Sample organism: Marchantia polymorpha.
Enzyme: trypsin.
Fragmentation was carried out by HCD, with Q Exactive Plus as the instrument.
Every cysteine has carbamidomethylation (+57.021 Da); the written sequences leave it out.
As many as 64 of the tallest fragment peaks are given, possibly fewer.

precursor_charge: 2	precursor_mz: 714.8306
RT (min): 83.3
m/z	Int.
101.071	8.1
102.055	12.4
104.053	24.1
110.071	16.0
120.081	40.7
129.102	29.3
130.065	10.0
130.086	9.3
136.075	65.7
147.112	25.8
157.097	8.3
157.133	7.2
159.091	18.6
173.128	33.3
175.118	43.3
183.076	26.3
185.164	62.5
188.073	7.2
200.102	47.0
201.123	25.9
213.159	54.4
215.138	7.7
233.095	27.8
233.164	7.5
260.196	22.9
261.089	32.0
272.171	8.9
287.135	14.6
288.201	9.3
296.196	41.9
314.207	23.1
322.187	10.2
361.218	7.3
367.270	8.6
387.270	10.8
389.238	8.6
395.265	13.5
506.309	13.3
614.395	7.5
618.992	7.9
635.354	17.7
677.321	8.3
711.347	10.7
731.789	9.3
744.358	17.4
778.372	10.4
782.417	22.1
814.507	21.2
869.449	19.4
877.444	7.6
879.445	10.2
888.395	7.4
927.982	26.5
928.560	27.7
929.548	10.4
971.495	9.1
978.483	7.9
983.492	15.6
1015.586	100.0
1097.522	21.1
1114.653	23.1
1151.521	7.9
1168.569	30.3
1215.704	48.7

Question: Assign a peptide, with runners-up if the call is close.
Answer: MEANNSFEALFR
Assignment confidence: near certain

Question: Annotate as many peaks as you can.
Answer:
102.06  immonium E
104.05  immonium M
120.08  immonium F
175.12  y1
233.10  a2
261.09  b2
322.19  y2
506.31  y4
635.35  y5
782.42  y6
869.45  y7
983.49  y8
1168.57  y10